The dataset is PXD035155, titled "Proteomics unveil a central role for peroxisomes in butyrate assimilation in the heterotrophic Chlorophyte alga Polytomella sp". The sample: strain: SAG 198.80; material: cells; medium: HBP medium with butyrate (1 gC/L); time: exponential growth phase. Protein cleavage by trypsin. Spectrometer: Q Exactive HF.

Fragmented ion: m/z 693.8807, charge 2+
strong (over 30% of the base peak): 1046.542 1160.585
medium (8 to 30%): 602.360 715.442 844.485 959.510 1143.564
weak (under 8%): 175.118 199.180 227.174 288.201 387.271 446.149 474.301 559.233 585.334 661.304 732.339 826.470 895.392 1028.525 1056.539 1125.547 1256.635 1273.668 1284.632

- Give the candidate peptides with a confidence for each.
  IINSDEIQSVLR
Est. probability: 99%

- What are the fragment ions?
  175.118 (y_1 +R) | 288.201 (y_2 +L) | 387.271 (y_3 +V) | 474.301 (y_4 +S) | 602.360 (y_5 +Q) | 715.442 (y_6 +I) | 844.485 (y_7 +E) | 959.510 (y_8 +D) | 1046.542 (y_9 +S) | 1160.585 (y_10 +N) | 1273.668 (y_11 +I) | 227.174 (b_2 +II) | 585.334 (y_5-17) | 826.470 (y_7-18) | 1028.525 (y_9-18) | 1143.564 (y_10-17) | 1256.635 (y_11-17) | 199.180 (a_2) | 446.149 (NSDE internal)

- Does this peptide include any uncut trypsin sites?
  No, none.

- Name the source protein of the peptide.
  Large ribosomal subunit protein uL4 C-terminal domain-containing protein (PPAR00522_LOCUS1635, A0A7S0UQD0, Polytomella parva), residues 284 to 295.

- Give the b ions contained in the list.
  b2.